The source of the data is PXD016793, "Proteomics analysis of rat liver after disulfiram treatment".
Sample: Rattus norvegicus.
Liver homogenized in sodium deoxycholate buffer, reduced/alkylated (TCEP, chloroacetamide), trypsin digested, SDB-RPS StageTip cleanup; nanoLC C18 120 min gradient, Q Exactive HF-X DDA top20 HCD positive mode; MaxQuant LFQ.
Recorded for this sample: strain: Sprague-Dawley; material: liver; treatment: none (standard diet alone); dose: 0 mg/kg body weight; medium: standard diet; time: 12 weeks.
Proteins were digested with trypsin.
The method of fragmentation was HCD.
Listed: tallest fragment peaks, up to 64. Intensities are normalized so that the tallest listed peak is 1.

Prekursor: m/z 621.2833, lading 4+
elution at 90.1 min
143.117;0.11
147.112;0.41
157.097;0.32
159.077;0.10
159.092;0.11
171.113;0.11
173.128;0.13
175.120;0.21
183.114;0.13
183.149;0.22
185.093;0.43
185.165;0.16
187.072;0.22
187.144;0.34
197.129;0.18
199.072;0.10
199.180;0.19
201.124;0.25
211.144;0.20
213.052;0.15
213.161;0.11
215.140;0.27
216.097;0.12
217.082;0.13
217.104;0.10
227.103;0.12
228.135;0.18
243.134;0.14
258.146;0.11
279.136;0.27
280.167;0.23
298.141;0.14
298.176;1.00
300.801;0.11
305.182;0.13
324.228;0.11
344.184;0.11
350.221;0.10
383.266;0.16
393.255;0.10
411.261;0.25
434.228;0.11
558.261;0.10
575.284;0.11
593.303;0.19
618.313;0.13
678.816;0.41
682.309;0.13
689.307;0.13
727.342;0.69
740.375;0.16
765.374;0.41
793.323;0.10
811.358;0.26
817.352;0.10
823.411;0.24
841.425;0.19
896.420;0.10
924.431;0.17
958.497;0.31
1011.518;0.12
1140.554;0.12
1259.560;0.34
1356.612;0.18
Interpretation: VIHNEFTLGEEC[Carbamidomethyl]ELETM[Oxidation]TGEK - 99%
Modifications: carbamidomethylation on C12 and oxidation on M17; Matched intensity: 23%; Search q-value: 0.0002; From protein: Fatty acid-binding protein, liver (Fabp1, P02692); Protein positions: 58-78; Neutral mass: 2481.104 Da; Order not fixed by the main ion series: V1-I2, N4-E5, L8-G9, E11-E13, T16-M17, T18-E20
Assignments:
143.117;0.11 "?"
147.112;0.41 "y1"
157.097;0.32 "?"
159.077;0.10 "?"
159.092;0.11 "?"
171.113;0.11 "?"
173.128;0.13 "?"
175.120;0.21 "?"
183.114;0.13 "?"
183.149;0.22 "?"
185.093;0.43 "?"
185.165;0.16 "a2"
187.072;0.22 "?"
187.144;0.34 "?"
197.129;0.18 "?"
199.072;0.10 "?"
199.180;0.19 "?"
201.124;0.25 "?"
211.144;0.20 "?"
213.052;0.15 "?"
213.161;0.11 "b2"
215.140;0.27 "?"
216.097;0.12 "?"
217.082;0.13 "?"
217.104;0.10 "?"
227.103;0.12 "?"
228.135;0.18 "?"
243.134;0.14 "?"
258.146;0.11 "y2-H2O"
279.136;0.27 "?"
280.167;0.23 "?"
298.141;0.14 "?"
298.176;1.00 "?"
300.801;0.11 "?"
305.182;0.13 "?"
324.228;0.11 "?"
344.184;0.11 "int LET"
350.221;0.10 "b3"
383.266;0.16 "?"
393.255;0.10 "?"
411.261;0.25 "?"
434.228;0.11 "y4"
558.261;0.10 "?"
575.284;0.11 "b5-H2O"
593.303;0.19 "b5"
618.313;0.13 "y6-CH4SO"
678.816;0.41 "?"
682.309;0.13 "y6"
689.307;0.13 "?"
727.342;0.69 "?"
740.375;0.16 "b6"
765.374;0.41 "?"
793.323;0.10 "?"
811.358;0.26 "y7"
817.352;0.10 "?"
823.411;0.24 "b7-H2O"
841.425;0.19 "b7"
896.420;0.10 "?"
924.431;0.17 "y8"
958.497;0.31 "?"
1011.518;0.12 "b9"
1140.554;0.12 "b10"
1259.560;0.34 "?"
1356.612;0.18 "?"
Likely co-fragmented peptide: SPLLPPPEHMPEAYSAK [z=3] - b2 185.093, b3 298.176, y3 305.182, b4 411.261, y8 896.420